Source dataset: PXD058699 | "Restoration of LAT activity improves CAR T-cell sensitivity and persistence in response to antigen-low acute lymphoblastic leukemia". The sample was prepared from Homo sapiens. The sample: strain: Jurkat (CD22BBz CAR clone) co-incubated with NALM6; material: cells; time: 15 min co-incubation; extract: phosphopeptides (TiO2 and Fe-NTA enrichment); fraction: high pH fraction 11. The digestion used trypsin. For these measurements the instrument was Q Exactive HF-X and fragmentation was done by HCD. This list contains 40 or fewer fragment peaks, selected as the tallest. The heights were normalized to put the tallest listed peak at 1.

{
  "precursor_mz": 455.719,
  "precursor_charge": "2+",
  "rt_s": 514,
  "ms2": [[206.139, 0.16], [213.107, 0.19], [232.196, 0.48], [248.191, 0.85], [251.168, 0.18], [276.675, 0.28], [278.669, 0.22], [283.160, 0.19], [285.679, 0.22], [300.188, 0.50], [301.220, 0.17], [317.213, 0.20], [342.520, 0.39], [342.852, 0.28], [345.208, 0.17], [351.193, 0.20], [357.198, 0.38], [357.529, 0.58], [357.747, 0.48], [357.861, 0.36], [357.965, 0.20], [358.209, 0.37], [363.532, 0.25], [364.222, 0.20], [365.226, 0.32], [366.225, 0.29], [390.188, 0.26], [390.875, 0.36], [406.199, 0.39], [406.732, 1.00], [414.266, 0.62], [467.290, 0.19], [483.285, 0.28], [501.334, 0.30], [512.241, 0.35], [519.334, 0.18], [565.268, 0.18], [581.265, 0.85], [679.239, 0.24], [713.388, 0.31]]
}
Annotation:
ion	m/z
prec-98^2	406.732
y5-98	581.265
y2	248.191
y4-98	414.266
b2	232.196
y6-98^2	357.198
y4	512.241
y6-98	713.388
y5	679.239
y3-98	317.213
b5-98	565.268
b3-98	301.220
What it could be:
* VK[Label:2H(4)]S[Phospho]PS[Phospho]PK[Label:2H(4)] (confident, 99%)
Elemental formula: C33H53[2H]8N9O16P2; Calculated mass: 909.4214 Da; Protein: U2 snRNP-associated SURP motif-containing protein (U2SURP, O15042); Taxon: Homo sapiens; Neutral mass: 909.423 Da